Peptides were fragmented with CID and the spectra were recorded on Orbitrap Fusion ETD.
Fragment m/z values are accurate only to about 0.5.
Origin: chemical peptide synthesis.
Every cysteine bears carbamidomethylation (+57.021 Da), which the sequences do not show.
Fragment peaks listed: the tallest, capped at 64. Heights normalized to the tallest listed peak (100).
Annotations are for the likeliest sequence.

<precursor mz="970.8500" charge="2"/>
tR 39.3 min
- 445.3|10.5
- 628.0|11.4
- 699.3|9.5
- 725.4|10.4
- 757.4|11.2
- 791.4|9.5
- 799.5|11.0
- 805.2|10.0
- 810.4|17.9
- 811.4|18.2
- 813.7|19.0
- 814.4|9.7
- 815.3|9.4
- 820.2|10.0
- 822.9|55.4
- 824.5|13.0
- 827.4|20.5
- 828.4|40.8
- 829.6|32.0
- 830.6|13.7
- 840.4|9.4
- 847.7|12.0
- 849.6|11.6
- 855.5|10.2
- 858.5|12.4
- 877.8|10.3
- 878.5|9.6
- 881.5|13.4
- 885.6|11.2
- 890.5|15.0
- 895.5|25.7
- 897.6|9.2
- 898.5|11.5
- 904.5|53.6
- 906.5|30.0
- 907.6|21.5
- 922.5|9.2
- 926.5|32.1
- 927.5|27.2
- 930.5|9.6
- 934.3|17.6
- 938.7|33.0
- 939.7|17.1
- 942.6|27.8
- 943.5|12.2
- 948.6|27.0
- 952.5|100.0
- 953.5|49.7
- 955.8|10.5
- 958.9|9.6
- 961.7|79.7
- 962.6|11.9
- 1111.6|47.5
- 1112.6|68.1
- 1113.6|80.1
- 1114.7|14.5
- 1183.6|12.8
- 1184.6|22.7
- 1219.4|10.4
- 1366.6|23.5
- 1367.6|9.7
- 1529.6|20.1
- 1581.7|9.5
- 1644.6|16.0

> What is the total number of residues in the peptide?
Residue count: 14.

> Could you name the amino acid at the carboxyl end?
That is aspartate (D).

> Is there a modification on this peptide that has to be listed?
Yes (oxidation on M1).

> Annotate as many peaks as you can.
mz,ion
885.6,y6+
897.6,y13++
628.0,b5+
791.4,b6+
1219.4,b9+
1366.6,b10+
1529.6,b11+
1644.6,b12+
822.9,b12++
904.5,b13++
961.7,precursor-H2O++
1367.6,b10+ isotope

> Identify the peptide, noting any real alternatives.
M(+15.99)DYDSYQHYFYDYD (firm)